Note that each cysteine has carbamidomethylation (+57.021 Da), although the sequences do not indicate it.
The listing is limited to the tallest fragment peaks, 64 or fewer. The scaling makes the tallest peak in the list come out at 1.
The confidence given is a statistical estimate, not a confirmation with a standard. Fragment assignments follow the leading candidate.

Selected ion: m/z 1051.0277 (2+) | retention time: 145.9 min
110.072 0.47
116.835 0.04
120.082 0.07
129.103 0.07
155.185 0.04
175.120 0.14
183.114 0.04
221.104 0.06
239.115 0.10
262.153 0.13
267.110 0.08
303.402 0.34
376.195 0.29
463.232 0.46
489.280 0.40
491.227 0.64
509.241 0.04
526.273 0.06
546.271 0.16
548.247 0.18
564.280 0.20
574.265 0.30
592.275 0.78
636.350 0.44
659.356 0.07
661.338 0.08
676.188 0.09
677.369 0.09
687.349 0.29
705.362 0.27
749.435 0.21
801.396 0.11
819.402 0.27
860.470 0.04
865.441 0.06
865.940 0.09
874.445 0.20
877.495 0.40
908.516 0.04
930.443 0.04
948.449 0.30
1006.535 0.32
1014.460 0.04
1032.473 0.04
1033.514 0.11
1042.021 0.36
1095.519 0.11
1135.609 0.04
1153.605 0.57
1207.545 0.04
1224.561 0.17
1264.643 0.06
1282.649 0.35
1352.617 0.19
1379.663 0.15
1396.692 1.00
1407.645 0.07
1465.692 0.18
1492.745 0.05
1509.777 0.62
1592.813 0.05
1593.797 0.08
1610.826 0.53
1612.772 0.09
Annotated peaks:
mz,ion
175.120,y1 +R
262.153,y2 +S
376.195,y3 +N
489.280,y4 +L
636.350,y5 +F
749.435,y6 +L
877.495,y7 +Q
1006.535,y8 +E
1153.605,y9 +F
1282.649,y10 +E
1396.692,y11 +N
1509.777,y12 +L
1610.826,y13 +T
874.445,y14^2+ +H
491.227,b4
592.275,b5 +T
705.362,b6 +L
819.402,b7 +N
948.449,b8 +E
1095.519,b9 +F
1224.561,b10 +E
1352.617,b11 +Q
1465.692,b12 +L
1612.772,b13 +F
860.470,y7-17
1264.643,y10-18
1379.663,y11-17
1492.745,y12-17
1592.813,y13-18
1593.797,y13-17
865.441,y14-18^2+
865.940,y14-17^2+
574.265,b5-18
687.349,b6-18
801.396,b7-18
930.443,b8-18
463.232,a4
564.280,a5
677.369,a6
1042.021,precursor-18^2+
221.104,int(HT-18)
239.115,int(HT)
267.110,int(EH)
110.072,immonium H
120.082,immonium F
ID: [Gln->pyro-Glu]-QLEHTLNEFEQLFLNSR (confidence 0.99)
Mods: cyclisation to pyroglutamate on the N-terminus | Chemical formula: C94H141N25O30 | Calculated monoisotopic mass: 2100.0276 Da | Matched intensity: 88% | Backbone bonds with an ion: 14 of 16 | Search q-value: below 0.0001 | Residues the ladder does not order: Q1-E3

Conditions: Species: Drosophila melanogaster. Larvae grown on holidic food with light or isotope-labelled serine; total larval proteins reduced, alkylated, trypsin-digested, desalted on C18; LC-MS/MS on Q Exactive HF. Protease for the digest: trypsin. Fragmentation was done with HCD.